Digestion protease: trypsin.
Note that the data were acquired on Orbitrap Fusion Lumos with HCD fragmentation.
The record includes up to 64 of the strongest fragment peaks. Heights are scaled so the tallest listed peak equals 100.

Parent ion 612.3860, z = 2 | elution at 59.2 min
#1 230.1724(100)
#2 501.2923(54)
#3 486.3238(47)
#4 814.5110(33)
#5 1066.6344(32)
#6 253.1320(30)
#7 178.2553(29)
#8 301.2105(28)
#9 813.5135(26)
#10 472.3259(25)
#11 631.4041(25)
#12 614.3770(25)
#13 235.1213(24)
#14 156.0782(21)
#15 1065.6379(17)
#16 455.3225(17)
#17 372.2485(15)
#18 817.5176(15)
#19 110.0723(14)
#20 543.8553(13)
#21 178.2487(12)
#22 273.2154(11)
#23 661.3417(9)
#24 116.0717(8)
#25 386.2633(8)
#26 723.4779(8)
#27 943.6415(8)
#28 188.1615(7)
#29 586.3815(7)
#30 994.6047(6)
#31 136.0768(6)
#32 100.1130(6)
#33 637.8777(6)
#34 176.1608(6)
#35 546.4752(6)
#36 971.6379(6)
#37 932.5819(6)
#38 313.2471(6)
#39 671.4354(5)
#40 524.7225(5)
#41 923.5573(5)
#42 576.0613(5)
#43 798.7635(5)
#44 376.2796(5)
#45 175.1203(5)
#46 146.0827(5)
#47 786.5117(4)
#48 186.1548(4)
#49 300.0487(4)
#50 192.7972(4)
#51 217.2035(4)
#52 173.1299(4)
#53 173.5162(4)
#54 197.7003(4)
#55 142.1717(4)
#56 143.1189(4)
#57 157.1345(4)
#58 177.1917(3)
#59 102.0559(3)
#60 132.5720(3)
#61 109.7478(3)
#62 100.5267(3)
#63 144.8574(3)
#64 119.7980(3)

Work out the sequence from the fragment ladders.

The 2+ precursor ion, m/z 612.3860, has neutral mass 1222.757 Da.

y series, read from the C-terminus, beginning at water plus a proton (19.018):
y1 156.0782: +137.0604 = H
y2 253.1320: +97.0538 = P
y4 723.4779: +470.3459 = possibly K(+229.16) + L/I
y6 923.5573: +200.0794 = possibly A + E
Beyond the last y ion, up to the whole peptide (MH+): 300.21 = A with the terminal +229.16

In the b series, reading runs from the N-terminus and begins at a proton (1.007):
b1 301.2105: +300.2032 = A with the terminal +229.16
b2 372.2485: +71.0380 = A
b3 501.2923: +129.0438 = E
b4 614.3770: +113.0847 = L/I
b5 971.6379: +357.2609 = K(+229.16)
From the final b ion to the full peptide (MH+, water subtracted): 234.12 = possibly A + Y, or F + S, or H + P

Match: (tmt)-AAELK(tmt)PH, calculated mass 1222.744 Da. The masses do not tell L from I, so that choice is not read from the ladders.

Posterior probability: 0.98
Annotation: 102.0559 (immonium E) | 110.0723 (immonium H) | 156.0782 (y1) | 230.1724 (whole tag) | 235.1213 (y2-18) | 253.1320 (y2) | 273.2154 (a1) | 301.2105 (b1) | 372.2485 (b2) | 486.3238 (b5^2+) | 501.2923 (b3) | 586.3815 (a4) | 614.3770 (b4) | 671.4354 (int(AELK(tmt))) | 723.4779 (y4) | 923.5573 (y6) | 943.6415 (a5) | 971.6379 (b5)